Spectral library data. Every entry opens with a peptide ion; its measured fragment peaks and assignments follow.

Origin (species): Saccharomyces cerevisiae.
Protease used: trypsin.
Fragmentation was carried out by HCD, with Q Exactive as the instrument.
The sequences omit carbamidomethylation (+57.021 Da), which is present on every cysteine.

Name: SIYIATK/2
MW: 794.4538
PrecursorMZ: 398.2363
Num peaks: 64
60.045 4 a1+
69.071 3
70.066 12
72.082 37
74.061 5 immonium T
84.045 8
84.082 29 immonium K-NH3
86.097 100 immonium L/I
87.056 5
88.040 7
89.060 3
101.071 6
102.055 3
110.072 21
120.081 19
128.107 5
129.103 33 y1-H2O+
130.087 18 y1-NH3+
136.076 31 immonium Y
143.118 10
144.081 3
147.113 29 y1+
157.134 5 internal IA-CO
173.129 78 a2+
175.119 3
183.113 4 b2-H2O+
185.128 3 internal IA
185.165 4
187.144 29
197.128 3
201.124 17 b2+
215.139 5
223.156 8
229.118 8
231.134 5 y2-NH3+
240.134 4
244.166 13
248.160 6 y2+
249.159 8 internal IY-CO
251.150 5
260.197 3
262.140 10
277.155 6 internal IY
285.165 3
319.198 13 y3+
346.027 3
349.191 3
364.036 3
375.227 10
379.039 6
380.197 3
381.172 3
432.281 4 y4+
456.239 3
501.242 4
544.280 3
568.345 4
579.311 3
581.270 19
589.320 3
594.320 3
595.344 27 y5+
683.372 5
695.370 3
Match confidence: 99%